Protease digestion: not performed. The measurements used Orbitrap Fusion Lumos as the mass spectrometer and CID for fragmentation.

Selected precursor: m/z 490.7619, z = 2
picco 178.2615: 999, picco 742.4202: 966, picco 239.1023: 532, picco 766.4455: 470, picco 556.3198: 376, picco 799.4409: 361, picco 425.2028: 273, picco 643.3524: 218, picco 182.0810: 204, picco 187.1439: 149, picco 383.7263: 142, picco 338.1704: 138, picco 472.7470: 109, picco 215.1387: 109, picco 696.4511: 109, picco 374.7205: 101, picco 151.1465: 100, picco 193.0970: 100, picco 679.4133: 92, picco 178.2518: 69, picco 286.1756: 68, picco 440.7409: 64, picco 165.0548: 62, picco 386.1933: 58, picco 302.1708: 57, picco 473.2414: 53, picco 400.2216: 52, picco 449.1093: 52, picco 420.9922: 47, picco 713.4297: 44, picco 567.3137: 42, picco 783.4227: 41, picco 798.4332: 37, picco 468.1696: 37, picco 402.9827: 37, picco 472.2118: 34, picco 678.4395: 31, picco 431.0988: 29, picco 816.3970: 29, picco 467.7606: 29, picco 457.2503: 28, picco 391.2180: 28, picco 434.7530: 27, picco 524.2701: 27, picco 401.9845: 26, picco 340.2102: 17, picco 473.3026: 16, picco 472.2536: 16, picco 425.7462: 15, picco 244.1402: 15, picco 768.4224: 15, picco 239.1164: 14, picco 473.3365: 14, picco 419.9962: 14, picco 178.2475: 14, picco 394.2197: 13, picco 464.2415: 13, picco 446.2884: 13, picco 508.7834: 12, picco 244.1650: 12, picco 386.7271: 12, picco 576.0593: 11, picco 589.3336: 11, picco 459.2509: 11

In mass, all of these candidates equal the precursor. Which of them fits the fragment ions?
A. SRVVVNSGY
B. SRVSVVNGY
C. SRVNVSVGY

Best fit: C
Count the b and y ions that match: 6 for A, 6 for B and 12 for C.

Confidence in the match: confident, 99%
Fragment annotation:
y1: 182.0810
y2: 239.1023
b2: 244.1402
internal VSV: 286.1756
y3: 338.1704
b8-H2O++: 391.2180
b8++: 400.2216
y4: 425.2028
b4: 457.2503
y5: 524.2701
b5: 556.3198
b6: 643.3524
b7: 742.4202
b8: 799.4409